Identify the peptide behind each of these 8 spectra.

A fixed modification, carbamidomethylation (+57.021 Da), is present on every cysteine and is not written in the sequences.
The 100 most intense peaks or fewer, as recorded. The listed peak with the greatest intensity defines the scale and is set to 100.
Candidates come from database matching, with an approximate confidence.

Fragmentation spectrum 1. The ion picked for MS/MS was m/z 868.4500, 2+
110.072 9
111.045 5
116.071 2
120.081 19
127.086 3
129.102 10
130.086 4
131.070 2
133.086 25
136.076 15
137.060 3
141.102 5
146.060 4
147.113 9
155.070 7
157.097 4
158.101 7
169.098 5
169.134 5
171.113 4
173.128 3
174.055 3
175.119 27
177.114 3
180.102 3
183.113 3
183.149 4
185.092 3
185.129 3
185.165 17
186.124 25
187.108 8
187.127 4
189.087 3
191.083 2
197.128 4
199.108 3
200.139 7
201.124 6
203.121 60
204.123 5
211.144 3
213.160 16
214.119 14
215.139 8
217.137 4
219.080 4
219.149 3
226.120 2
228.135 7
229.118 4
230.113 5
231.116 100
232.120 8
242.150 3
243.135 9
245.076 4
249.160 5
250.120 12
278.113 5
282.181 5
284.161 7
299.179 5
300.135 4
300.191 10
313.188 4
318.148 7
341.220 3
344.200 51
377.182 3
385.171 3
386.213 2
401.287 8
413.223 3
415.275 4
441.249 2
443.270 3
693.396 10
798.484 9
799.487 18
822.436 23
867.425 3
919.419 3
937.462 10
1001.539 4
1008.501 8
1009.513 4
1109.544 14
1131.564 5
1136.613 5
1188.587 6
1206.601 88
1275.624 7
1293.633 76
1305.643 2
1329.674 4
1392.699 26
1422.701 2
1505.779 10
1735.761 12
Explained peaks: b2 (231.116); y10 (1206.601); y11 (1293.633); a2 (203.121); b3 (344.200); y1 (175.119); y12 (1392.699); y6 (822.436); int(VL-CO) (185.165); int(VL) (213.160); Imm-Y (136.076); y9 (1109.544); y5 (693.396); int(LVS) (300.191); y13 (1505.779); y7 (937.462); int(EL) (243.135); b2 13C (232.120); y8 (1008.501); int(VS) (187.108); y3 (401.287); int(EL-CO) (215.139); y11-H2O (1275.624); int(VSP) (284.161); y10-H2O (1188.587); int(LVS-H2O) (282.181); a2 13C (204.123); int(VS-H2O) (169.098); y8 13C (1009.513); int(SP-CO) (157.097); int(PT-CO) (171.113); a4 (415.275); int(DE) (245.076); int(SP) (185.092); int(PTAD) (385.171); b4 (443.270); int(PT) (199.108)
Call: MVLVSPTADEYELLR, 99%
Mass error: -0.4 ppm
Order taken from the database: M1-V2, Y11-E12

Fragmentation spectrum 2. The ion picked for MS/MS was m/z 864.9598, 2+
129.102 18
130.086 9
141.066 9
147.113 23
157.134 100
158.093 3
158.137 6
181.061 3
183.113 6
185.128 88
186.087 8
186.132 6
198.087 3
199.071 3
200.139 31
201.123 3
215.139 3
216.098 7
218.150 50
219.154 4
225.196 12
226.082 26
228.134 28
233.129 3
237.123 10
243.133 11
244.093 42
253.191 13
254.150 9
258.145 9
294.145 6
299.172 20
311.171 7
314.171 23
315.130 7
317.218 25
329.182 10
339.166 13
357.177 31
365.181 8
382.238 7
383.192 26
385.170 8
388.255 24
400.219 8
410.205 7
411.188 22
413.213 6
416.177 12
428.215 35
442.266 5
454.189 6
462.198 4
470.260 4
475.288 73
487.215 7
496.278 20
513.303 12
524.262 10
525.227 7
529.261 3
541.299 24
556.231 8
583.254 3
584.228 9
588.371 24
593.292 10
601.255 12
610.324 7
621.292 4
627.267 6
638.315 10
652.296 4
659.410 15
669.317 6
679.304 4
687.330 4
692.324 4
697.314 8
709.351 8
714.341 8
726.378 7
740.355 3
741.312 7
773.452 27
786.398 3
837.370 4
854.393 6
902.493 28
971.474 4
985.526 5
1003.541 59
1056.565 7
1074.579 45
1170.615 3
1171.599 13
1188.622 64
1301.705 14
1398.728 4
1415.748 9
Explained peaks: a2 (157.134); b2 (185.128); y5 (475.288); y12 (1188.622); y10 (1003.541); y2 (218.150); y11 (1074.579); int(EN) (244.093); b4 (428.215); y2-H2O (200.139); int(LEN) (357.177); int(NL) (228.134); y9 (902.493); y8 (773.452); int(EN-H2O) (226.082); y3 (317.218); y6 (588.371); b5 (541.299); y4 (388.255); y1 (147.113); b3 (314.171); b4-NH3 (411.188); int(LNA) (299.172); y1-H2O (129.102); y7 (659.410); y13 (1301.705); int(LEN-H2O) (339.166); y12-NH3 (1171.599); int(NATE) (416.177); a5 (513.303); int(LE) (243.133); b6-NH3 (638.315); int(SAVA) (329.182); y1-NH3 (130.086); y14 (1415.748); int(SAV) (258.145); b7-NH3 (709.351); int(NA) (186.087); a4 (400.219); b7 (726.378); int(ENA) (315.130); int(EN-CO) (216.098); b4-H2O (410.205); y11-H2O (1056.565); b2 13C (186.132); a2 13C (158.137); int(NLNA) (413.213); y10-H2O (985.526); int(LENL) (470.260); y14-NH3 (1398.728); y2 13C (219.154); int(NA-CO) (158.093); y2-NH3 (201.123); y12-H2O (1170.615); int(LE-CO) (215.139)
Call: ALENLNATENAISAVAK, 99%
Mass error: -0.2 ppm
Species: Spodoptera frugiperda
Order taken from the database: A1-L2

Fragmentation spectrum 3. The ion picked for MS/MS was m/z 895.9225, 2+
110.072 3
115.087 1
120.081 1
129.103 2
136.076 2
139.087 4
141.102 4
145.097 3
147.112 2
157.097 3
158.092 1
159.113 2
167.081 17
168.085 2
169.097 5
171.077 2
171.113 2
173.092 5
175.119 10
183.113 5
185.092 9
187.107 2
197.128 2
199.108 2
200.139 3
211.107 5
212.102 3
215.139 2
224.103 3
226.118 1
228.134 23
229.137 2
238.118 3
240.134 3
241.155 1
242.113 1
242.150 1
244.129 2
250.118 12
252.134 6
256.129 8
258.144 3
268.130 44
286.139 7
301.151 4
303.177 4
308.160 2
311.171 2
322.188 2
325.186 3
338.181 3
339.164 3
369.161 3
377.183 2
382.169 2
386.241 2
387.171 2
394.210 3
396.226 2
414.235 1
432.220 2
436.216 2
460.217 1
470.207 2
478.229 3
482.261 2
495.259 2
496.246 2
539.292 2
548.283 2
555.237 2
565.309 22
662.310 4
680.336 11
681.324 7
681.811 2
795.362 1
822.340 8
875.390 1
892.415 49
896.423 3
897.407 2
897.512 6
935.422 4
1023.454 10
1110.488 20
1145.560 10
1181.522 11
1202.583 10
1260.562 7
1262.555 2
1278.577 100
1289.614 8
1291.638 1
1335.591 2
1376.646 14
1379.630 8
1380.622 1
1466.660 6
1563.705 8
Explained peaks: y11 (1278.577); y7 (892.415); int(PST-H2O) (268.130); b2 (228.134); y4 (565.309); y9 (1110.488); int(PS-H2O) (167.081); y5 (680.336); y10 (1181.522); y1 (175.119); y8 (1023.454); int(PS) (185.092); int(PAS) (256.129); y14 (1563.705); y12 (1379.630); int(PST) (286.139); y11-H2O (1260.562); y13 (1466.660); b2-NH3 (211.107); int(PA) (169.097); int(PA-CO) (141.102); int(PS-CO) (157.097); int(NP) (212.102); y2 (338.181); int(PAS-H2O) (238.118); b3 (325.186); a2 (200.139); b4-H2O (394.210); int(PASM) (387.171); b2 13C (229.137); b3-NH3 (308.160); Imm-Y (136.076); b5-H2O (495.259); int(PDDNI) (555.237); int(TP) (199.108); int(PS-H2O) 13C (168.085); y4-NH3 (548.283); int(TP-CO) (171.113); y1-NH3 (158.092); y12 13C (1380.622); y7-NH3 (875.390); y6 (795.362)
Call: LNPSTPASMPDDNIYR, 99%
Mass error: -0.0 ppm
Order taken from the database: L1-N2, N13-I14

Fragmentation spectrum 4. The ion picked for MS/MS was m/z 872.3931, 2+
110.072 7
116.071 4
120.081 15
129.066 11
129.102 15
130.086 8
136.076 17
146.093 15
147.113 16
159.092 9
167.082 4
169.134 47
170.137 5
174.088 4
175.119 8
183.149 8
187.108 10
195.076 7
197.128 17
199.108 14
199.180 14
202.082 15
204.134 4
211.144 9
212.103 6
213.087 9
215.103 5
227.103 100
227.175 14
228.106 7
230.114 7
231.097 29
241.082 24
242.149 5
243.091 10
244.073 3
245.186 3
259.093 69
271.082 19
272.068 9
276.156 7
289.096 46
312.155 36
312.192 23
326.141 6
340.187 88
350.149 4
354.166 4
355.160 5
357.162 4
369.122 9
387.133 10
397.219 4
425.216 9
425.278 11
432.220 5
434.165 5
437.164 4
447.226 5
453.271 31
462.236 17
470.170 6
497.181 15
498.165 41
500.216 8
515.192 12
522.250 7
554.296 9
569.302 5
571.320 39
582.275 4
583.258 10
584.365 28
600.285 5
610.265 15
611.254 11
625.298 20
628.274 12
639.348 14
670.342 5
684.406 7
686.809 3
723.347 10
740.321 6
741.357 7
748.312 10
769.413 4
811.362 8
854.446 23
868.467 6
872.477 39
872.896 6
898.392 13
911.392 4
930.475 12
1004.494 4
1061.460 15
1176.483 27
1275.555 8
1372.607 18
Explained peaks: int(ELP) (340.187); b2 (259.093); int(PVD) (312.155); a2 (231.097); y9 (1176.483); b2-H2O (241.082); y4 (625.298); y11 (1372.607); Imm-Y (136.076); y3 (462.236); y1 (147.113); y1-H2O (129.102); y8 (1061.460); y7 (898.392); Imm-W (159.092); y10 (1275.555); y6 (811.362); y1-NH3 (130.086); y2 (276.156); y5 (740.321); int(DYSA) (437.164); b3-H2O (354.166); y11++ (686.809)
Call: EELPVDYSADYWEK, 99%
Mass error: +2.3 ppm
Order taken from the database: none

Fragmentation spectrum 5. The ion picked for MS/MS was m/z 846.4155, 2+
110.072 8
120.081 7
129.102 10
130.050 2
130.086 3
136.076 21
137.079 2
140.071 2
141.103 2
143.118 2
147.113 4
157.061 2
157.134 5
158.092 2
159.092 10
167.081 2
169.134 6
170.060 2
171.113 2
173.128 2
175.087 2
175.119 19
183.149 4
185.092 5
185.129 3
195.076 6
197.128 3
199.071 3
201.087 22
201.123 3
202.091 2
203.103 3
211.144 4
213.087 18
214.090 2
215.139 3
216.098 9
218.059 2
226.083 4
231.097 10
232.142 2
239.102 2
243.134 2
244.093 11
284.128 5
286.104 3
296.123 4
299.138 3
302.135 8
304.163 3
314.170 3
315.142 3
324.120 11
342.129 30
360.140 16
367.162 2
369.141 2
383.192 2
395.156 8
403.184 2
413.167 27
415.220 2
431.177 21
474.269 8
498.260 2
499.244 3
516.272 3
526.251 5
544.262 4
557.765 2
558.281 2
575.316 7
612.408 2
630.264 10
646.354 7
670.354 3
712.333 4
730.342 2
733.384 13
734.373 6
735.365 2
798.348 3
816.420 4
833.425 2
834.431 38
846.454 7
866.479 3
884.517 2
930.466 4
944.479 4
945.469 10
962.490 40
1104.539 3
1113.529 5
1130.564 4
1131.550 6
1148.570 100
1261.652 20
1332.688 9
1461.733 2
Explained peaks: y10 (1148.570); y9 (962.490); y8 (834.431); b3-H2O (342.129); b4-H2O (413.167); int(EA) (201.087); b4 (431.177); y11 (1261.652); y1 (175.119); b2-H2O (213.087); b3 (360.140); y7 (733.384); y9-NH3 (945.469); Imm-W (159.092); b2 (231.097); y12 (1332.688); int(TEA) (302.135); y4 (474.269); y6 (646.354); y5 (575.316); y10-NH3 (1131.550); b5-H2O (526.251); int(AI-CO) (157.134); y9-H2O (944.479); b5 (544.262); b6-H2O (712.333); y10-H2O (1130.564); y8-H2O (816.420); y2 (304.163); a2 (203.103); int(AI) (185.129); int(EAI) (314.170); int(LE-CO) (215.139); int(TEAI) (415.220); int(LE) (243.134); b6 (730.342); y13 (1461.733); b2-H2O 13C (214.090); a4 (403.184); y1-NH3 (158.092); int(GL) (171.113); int(EA) 13C (202.091); int(GL-CO) (143.118)
Call: ETEAIWQTSATGLER, 99%
Mass error: +0.1 ppm
Order taken from the database: E1-T2, G12-L13

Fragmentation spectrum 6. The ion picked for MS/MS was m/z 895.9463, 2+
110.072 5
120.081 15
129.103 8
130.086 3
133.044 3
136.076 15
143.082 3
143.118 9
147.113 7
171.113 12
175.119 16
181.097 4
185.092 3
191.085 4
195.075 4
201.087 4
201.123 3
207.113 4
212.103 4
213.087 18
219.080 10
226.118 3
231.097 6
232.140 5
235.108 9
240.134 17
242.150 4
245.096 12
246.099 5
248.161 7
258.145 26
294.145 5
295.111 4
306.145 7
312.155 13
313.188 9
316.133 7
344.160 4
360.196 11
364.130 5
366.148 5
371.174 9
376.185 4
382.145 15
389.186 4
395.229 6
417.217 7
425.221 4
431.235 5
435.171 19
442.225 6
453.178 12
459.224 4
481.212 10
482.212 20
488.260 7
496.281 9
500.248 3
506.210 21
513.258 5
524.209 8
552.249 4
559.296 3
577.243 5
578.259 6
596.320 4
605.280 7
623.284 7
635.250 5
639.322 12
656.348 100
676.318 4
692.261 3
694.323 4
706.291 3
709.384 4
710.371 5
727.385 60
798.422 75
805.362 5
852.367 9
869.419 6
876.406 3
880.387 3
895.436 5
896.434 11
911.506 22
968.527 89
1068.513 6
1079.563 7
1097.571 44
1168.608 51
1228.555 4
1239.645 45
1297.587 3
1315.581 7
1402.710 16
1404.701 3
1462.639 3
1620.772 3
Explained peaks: y8 (656.348); y12 (968.527); y10 (798.422); y9 (727.385); y14 (1168.608); y15 (1239.645); y13 (1097.571); b3 (258.145); y11 (911.506); b3-H2O (240.134); y1 (175.119); y16 (1402.710); Imm-Y (136.076); int(SMY) (382.145); b2 (171.113); y8-NH3 (639.322); int(SMYA) (453.178); y4 (360.196); int(VSMY) (481.212); int(SM) (219.080); int(GLAA) (313.188); b4-H2O (371.174); int(YA) (235.108); a2 (143.118); y6 (488.260); b6 (623.284); int(YAA) (306.145); y13-H2O (1079.563); b6-H2O (605.280); y5 (431.235); int(SMY-H2O) (364.130); int(MYA) (366.148); y2 (232.140); b8-H2O (805.362); int(AE) (201.087); b7-H2O (676.318); int(YA-CO) (207.113); int(MY) (295.111); int(SM-CO) (191.085); b4 (389.186); b7 (694.323); b5 (552.249); int(GLA) (242.150); int(AA) (143.082); int(PAG) (226.118); b9 (880.387); y7 (559.296); y18 (1620.772)
Call: AVSMYAAEGLAAPAGAGAGR, 99%
Mass error: -0.0 ppm
Order taken from the database: A1-V2, G17-A18

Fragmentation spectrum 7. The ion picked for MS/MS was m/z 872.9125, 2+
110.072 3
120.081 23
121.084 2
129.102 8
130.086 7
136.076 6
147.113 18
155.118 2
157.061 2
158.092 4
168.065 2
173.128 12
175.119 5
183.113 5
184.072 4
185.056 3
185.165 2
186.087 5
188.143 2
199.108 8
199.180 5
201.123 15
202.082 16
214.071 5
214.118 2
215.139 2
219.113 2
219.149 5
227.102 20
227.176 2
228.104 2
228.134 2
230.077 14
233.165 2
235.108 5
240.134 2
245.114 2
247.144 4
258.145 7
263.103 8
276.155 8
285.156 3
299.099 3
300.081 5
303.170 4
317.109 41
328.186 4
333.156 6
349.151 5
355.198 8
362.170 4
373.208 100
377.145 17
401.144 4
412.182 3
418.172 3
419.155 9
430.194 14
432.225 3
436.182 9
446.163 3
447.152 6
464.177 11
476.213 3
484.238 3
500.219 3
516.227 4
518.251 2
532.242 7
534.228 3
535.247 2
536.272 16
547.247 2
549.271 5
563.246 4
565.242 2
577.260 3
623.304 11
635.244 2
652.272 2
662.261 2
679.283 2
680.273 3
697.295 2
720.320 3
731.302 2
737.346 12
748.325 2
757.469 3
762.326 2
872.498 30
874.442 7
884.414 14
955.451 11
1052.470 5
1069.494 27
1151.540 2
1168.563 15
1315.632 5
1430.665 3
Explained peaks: y3 (373.208); int(SND) (317.109); y9 (1069.494); Imm-F (120.081); int(PE) (227.102); y1 (147.113); int(NDF) (377.145); y4 (536.272); int(SN) (202.082); b2 (201.123); y10 (1168.563); b4 (430.194); y7 (884.414); int(ND) (230.077); a2 (173.128); y6 (737.346); y8 (955.451); int(SNDF) (464.177); y5 (623.304); y1-H2O (129.102); y2 (276.155); int(DF) (263.103); y3-H2O (355.198); int(PE-CO) (199.108); y2-H2O (258.145); y1-NH3 (130.086); int(NAF) (333.156); Imm-Y (136.076); int(NA) (186.087); y11 (1315.632); y9-NH3 (1052.470); int(FNS) (349.151); b2-H2O (183.113); int(FV-CO) (219.149); int(DF-CO) (235.108); int(NA-CO) (158.092); int(DFV) (362.170); int(FV) (247.144); int(SN-H2O) (184.072); int(SND-H2O) (299.099); int(VNA) (285.156); b4-H2O (412.182); y6-NH3 (720.320); int(NDFV) (476.213); b5 (577.260); int(FVNA) (432.225); y12 (1430.665); int(VN) (214.118); y9++ (535.247); y10-NH3 (1151.540); Imm-F 13C (121.084); int(AF) (219.113); int(PE) 13C (228.104)
Call: ISNDFVNAFNSYPEK, 99%
Mass error: +0.0 ppm
Order taken from the database: I1-S2

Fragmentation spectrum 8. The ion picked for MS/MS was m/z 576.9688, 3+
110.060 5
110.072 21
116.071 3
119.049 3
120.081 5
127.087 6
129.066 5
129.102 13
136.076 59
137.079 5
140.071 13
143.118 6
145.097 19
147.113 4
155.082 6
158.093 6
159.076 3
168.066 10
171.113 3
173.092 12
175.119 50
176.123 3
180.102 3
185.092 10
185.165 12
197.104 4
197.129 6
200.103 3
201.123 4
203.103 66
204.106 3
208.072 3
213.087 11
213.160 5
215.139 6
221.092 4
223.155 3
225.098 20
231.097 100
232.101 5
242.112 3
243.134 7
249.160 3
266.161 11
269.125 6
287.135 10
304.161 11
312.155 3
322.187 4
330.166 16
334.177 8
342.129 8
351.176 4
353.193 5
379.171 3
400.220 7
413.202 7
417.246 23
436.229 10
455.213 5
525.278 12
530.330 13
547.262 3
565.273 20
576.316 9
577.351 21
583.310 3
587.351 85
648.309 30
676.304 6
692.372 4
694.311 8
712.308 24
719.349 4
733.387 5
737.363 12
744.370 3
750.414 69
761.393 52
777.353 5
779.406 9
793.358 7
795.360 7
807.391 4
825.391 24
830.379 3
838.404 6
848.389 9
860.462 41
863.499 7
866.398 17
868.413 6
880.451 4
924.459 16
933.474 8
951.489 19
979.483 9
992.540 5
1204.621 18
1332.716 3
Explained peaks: y5 (587.351); y6 (750.414); Imm-Y (136.076); y1 (175.119); y3 (417.246); Imm-H (110.072); int(SH) (225.098); a9 (951.489); a2 (145.097); y10 (1204.621); b8 (866.398); y4 (530.330); b5 (525.278); b2 (173.092); b7 (737.363); y2 (304.161); int(HK) (266.161); int(PD) (213.087); int(PD-CO) (185.092); y2-NH3 (287.135); b8-H2O (848.389); b9 (979.483); int(IYG) (334.177); int(PDE) (342.129); y3-NH3 (400.220); int(EI) (243.134); y7 (863.499); a8 (838.404); b2-H2O (155.082); int(EI-CO) (215.139); y1-NH3 (158.093); int(GI-CO) (143.118); int(SHK) (353.193); Imm-Y 13C (137.079); y8 (992.540); y6-NH3 (733.387); int(PDEI) (455.213); int(YG) (221.092); int(SH-CO) (197.104); b7-H2O (719.349); b3-H2O (242.112); int(GI) (171.113); b4-H2O (379.171); y11 (1332.716); y1 13C (176.123)
Call: ATSHKPDEIYGIIER, 99%
Mass error: +0.2 ppm
Order taken from the database: A1-T2, S3-H4, P6-D7

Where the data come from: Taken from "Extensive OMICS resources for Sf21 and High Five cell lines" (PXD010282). Species listed for the study: Spodoptera frugiperda and Trichoplusia ni. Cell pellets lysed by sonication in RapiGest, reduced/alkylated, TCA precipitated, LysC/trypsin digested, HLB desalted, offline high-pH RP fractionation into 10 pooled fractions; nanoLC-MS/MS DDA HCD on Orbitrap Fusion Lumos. Proteolytic enzyme: trypsin. Fragments with a clear isotope pattern were recalculated as singly charged ions.